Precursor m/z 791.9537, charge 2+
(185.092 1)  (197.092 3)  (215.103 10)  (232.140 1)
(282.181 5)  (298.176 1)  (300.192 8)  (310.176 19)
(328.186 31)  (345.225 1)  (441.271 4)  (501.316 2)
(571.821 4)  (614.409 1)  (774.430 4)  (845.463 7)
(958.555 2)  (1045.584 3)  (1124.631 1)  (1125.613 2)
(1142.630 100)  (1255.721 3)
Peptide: [+42.0106]-ATLIPSIAC[+57.0215]LGVIGR
How sure: almost certain, 99%
Runners-up: none in contention
Mods: acetylation on the N-terminus and carbamidomethylation on C9; Elemental formula: C70H123N19O20S; Calculated monoisotopic mass: 1581.8912 Da; Share of listed intensity explained: 97%; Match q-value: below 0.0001; Protein: Sedlin (SMACR_06185, A0A8S8ZVD8); Residues: 2-16; Taxon: Sordaria macrospora; Neutral mass: 1581.893 Da
Assignments: 185.092: internal PS, 197.092: b2-H2O, 215.103: b2, 232.140: y2, 298.176: internal IPS, 300.192: a3, 310.176: b3-H2O, 328.186: b3, 345.225: y3, 441.271: b4, 501.316: y5, 571.821: y11++, 774.430: y7, 845.463: y8, 958.555: y9, 1045.584: y10, 1124.631: y11-H2O, 1125.613: y11-NH3, 1142.630: y11, 1255.721: y12

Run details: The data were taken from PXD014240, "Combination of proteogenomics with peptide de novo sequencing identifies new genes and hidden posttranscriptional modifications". The sample analysed here came from Sordaria macrospora. Conditions of this sample: strain: R19027 (wild type); genotype: wild type; genome: PRJNA391581; material: mycelium; time: 7 days; medium: BMM liquid medium; method: trypsin digestion, pH 8. Proteins were digested with trypsin.